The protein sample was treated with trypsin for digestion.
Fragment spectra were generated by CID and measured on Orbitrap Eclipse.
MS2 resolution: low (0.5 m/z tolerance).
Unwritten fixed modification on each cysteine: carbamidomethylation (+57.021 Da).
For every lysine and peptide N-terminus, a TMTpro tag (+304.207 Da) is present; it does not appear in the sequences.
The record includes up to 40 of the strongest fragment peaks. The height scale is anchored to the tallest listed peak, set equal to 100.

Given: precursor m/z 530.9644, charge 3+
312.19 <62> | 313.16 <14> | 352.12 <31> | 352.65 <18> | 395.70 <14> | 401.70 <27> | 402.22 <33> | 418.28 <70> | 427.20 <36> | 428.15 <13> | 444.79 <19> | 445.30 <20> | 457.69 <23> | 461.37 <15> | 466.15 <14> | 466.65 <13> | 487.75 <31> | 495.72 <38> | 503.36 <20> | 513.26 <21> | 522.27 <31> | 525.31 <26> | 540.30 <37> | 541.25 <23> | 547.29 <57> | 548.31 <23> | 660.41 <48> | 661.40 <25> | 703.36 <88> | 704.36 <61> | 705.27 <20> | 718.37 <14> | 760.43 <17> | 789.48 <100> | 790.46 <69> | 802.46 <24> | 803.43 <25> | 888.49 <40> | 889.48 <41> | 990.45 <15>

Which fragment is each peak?
312.19 y2+; 352.12 y5++; 401.70 y6++; 427.20 y3+; 428.15 y3+ 13C; 444.79 b5++; 466.15 y7++; 525.31 precursor-H2O+++; 540.30 y4+; 547.29 b2+; 548.31 b2+ 13C; 660.41 b3+; 661.40 b3+ 13C; 703.36 y5+; 789.48 b4+; 802.46 y6+; 888.49 b5+

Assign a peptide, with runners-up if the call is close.
ELLEVYLDHR
Estimated confidence: 99%

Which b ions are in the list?
b2, b3, b4 and b5.

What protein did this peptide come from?
DNA topoisomerase (ATP-hydrolyzing) (KY5_5972c, A0A291QGQ2), residues 361 to 370; it is shared, with other genes numbering 1.

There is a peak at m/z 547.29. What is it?
m/z 547.29 corresponds to b2+, i.e. the first 2 residues (EL), charge 1+.